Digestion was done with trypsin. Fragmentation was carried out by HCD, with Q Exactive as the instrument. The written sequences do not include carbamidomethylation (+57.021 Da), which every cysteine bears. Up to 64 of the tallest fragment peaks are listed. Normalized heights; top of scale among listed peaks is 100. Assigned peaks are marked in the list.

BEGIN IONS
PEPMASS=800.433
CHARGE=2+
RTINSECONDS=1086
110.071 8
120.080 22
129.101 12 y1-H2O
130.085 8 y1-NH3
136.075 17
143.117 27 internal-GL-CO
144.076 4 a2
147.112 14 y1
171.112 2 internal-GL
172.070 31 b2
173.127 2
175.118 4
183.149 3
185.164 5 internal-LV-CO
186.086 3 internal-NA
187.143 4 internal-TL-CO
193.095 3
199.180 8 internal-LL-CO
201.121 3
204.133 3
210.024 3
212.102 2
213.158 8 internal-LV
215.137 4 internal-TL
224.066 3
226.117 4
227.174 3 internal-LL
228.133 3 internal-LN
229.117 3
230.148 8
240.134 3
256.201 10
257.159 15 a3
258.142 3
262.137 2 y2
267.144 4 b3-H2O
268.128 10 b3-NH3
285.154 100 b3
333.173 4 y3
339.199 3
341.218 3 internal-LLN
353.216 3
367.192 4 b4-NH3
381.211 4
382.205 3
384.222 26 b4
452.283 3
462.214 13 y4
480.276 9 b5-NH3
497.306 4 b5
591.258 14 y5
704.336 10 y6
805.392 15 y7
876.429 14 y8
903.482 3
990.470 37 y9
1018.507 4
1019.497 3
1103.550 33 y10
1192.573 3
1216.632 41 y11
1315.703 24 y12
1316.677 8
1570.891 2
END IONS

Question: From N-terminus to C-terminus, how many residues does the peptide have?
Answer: It contains 15 residues.

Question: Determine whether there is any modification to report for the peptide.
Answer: No, there is none to report.

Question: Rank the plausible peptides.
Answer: {"NGLVLLNATLEEADK": 0.99}

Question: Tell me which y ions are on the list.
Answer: y1, y2, y3, y4, y5, y6, y7, y8, y9, y10, y11 and y12.

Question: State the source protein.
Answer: ATP citrate synthase (DDB_G0278341, Q54YA2, Dictyostelium discoideum), residues 73 to 87.

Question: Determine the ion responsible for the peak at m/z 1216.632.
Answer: At m/z 1216.632 the ion is y11, which denotes the last 11 residues (LLNATLEEADK), charge 1+.

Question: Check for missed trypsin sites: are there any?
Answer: There are none.